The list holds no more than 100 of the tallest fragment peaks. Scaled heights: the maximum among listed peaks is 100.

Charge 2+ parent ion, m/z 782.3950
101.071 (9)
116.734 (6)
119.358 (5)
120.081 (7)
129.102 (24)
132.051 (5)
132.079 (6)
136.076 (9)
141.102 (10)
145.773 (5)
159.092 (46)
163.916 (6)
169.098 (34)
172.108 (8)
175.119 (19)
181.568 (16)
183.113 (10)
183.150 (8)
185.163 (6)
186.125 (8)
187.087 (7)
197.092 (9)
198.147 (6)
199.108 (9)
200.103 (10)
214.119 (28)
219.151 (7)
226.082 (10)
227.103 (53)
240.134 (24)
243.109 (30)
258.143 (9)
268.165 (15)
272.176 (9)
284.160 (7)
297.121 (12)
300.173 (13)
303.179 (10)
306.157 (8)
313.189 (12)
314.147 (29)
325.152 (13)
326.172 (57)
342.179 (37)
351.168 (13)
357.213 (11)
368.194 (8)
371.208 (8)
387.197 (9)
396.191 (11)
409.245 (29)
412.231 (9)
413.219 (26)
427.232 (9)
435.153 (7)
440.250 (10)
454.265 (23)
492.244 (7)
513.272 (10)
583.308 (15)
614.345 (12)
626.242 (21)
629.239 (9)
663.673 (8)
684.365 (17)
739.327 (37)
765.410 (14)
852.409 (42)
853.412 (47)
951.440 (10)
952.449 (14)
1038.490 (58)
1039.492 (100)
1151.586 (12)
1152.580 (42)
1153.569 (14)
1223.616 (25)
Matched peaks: 101.071 [immonium Q], 159.092 [immonium W], 175.119 [y1], 186.125 [a2], 197.092 [b2-NH3], 214.119 [b2], 303.179 [y3], 313.189 [int QAI], 314.147 [int NQA], 325.152 [b3-NH3], 342.179 [b3], 371.208 [int AIW], 387.197 [y4-NH3], 396.191 [b4-NH3], 413.219 [b4], 427.232 [int NQAI], 626.242 [y5], 739.327 [y6], 852.409 [y7], 1038.490 [y8], 1151.586 [y9]
Likeliest peptide: VNQAIWLLC[+119.0041]TGAR [0.90]
Theoretical neutral mass: 1562.7698 Da
Share of listed intensity explained: 33%
Protein: Small ribosomal subunit protein uS7 (RPS5, P46782)
Position in protein: 147-159
Measured neutral mass: 1562.775 Da
Order taken from the database: V1-N2, C9-T10, G11-A12

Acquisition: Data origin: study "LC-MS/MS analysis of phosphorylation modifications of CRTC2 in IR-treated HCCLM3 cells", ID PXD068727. The sample was prepared from Homo sapiens. Conditions of this sample: strain: HCCLM3; material: cells; treatment: ionizing irradiation; extract: CRTC2 pull-down, tryptic digest. Proteolytic enzyme: trypsin. The instrument was Orbitrap Eclipse, and the fragmentation method was HCD.